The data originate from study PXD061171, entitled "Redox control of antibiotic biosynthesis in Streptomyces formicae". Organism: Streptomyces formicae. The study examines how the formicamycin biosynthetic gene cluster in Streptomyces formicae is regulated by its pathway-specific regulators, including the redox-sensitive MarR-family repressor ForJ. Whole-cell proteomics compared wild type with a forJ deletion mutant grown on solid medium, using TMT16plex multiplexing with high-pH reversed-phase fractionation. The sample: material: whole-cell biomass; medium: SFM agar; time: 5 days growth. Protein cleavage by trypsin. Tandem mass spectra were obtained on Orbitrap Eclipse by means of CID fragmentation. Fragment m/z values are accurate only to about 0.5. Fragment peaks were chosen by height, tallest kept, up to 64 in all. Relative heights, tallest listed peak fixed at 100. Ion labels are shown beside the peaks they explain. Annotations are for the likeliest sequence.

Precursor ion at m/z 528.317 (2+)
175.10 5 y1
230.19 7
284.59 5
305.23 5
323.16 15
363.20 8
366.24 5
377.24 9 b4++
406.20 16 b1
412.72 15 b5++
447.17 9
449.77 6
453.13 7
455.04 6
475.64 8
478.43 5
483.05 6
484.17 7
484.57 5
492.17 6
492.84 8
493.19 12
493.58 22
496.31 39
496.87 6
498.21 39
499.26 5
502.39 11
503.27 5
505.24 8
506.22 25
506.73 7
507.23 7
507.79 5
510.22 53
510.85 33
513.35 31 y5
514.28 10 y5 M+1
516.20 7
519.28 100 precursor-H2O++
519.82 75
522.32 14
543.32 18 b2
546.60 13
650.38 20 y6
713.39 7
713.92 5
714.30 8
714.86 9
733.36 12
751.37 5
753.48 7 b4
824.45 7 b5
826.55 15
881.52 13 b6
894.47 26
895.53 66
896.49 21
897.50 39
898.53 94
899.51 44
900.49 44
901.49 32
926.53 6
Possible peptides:
  (tmtpro)-THPLAGR - 98%
Modifications: a TMTpro tag on the N-terminus | Calculated mass: 1054.6208 Da | Backbone bonds with an ion: 5 of 6 | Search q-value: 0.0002